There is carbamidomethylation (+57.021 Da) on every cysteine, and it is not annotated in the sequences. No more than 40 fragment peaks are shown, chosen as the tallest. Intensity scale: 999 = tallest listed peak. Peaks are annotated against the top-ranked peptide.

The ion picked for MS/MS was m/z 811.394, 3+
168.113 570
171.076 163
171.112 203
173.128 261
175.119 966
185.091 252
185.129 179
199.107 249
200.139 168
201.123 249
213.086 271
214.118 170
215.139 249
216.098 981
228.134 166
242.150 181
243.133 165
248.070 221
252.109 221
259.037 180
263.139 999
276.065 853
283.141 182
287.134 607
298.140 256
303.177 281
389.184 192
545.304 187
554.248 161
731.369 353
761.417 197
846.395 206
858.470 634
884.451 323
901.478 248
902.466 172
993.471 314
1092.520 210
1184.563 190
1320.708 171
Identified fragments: -
Shortlist: unknown

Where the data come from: Protease for the digest: trypsin. Fragmentation was done with HCD.